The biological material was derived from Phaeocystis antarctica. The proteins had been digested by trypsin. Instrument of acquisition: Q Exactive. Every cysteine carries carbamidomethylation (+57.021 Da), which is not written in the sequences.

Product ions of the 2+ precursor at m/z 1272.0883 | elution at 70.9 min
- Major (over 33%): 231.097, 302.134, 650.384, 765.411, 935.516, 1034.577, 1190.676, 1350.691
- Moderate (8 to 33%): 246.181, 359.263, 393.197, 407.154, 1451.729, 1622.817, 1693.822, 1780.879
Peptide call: TEAVDSCSAGNTCGVVGIDQYIVK
Estimated probability: 99%
Elemental formula: C105H171N29O40S2 | Calculated monoisotopic mass: 2542.1680 Da | Explained intensity: 92% | Bonds covered: 12 of 23 | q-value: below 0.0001 | Taxon: Phaeocystis antarctica | Neutral mass: 2542.162 Da | Order taken from the database: T1-E2, V4-C7, S8-A9, G10-T12, G14-V15, G17-I18, Q20-Y21, V23-K24
Fragment annotation:
935.516  y8
231.097  b2
302.134  b3
765.411  y6
1034.577  y9
650.384  y5
1190.676  y11
1350.691  y12
1622.817  y15
246.181  y2
359.263  y3
1780.879  y17
407.154  internal-DQY